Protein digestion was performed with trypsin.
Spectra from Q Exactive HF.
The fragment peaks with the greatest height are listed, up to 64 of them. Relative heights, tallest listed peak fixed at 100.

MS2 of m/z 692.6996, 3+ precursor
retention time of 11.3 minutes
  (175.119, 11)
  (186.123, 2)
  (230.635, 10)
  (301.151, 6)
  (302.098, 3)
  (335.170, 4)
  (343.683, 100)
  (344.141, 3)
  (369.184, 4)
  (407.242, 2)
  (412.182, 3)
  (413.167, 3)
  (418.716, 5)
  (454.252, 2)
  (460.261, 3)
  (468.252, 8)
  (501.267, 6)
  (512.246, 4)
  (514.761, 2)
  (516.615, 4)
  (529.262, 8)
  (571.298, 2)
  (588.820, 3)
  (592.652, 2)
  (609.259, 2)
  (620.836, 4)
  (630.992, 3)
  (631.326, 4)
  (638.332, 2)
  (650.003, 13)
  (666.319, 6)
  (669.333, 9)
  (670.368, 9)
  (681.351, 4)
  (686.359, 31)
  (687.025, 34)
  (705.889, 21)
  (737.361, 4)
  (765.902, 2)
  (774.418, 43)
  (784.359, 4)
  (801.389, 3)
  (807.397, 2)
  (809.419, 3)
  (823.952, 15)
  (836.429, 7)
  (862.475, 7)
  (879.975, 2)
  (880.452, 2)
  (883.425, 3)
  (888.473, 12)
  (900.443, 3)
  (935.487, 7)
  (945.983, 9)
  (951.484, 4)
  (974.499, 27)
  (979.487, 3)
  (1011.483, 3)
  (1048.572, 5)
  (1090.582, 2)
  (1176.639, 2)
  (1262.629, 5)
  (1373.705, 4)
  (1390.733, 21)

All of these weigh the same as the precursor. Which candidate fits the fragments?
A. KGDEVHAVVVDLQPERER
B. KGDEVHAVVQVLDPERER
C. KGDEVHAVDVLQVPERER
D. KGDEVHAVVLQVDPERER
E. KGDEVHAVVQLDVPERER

Option D.

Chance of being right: 0.99
Peak labels: y1 = 175.12 | b2 = 186.12 | y3++ = 230.64 | b3 = 301.15 | internal GDE = 302.10 | y5-NH3++ = 335.17 | y5++ = 343.68 | b7++ = 369.18 | internal VHAV = 407.24 | b4-H2O = 412.18 | b4-NH3 = 413.17 | b8++ = 418.72 | y3 = 460.26 | b9++ = 468.25 | a5 = 501.27 | internal PERE = 512.25 | y8++ = 514.76 | b5 = 529.26 | y9++ = 571.30 | b11++ = 588.82 | y15+++ = 592.65 | y10++ = 620.84 | y16+++ = 630.99 | y16+++ isotope = 631.33 | y17+++ = 650.00 | b6 = 666.32 | y5-NH3 = 669.33 | y11++ = 670.37 | y5 = 686.36 | precursor-NH3+++ = 687.03 | y12++ = 705.89 | b7 = 737.36 | y13-NH3++ = 765.90 | y13++ = 774.42 | y6-NH3 = 784.36 | y6 = 801.39 | y14++ = 823.95 | b8 = 836.43 | y7-NH3 = 883.43 | y15++ = 888.47 | y7 = 900.44 | b9 = 935.49 | y16++ = 945.98 | b17++ = 951.48 | y17++ = 974.50 | y8-NH3 = 1011.48 | b10 = 1048.57 | b11 = 1176.64 | b13-NH3 = 1373.71 | b13 = 1390.73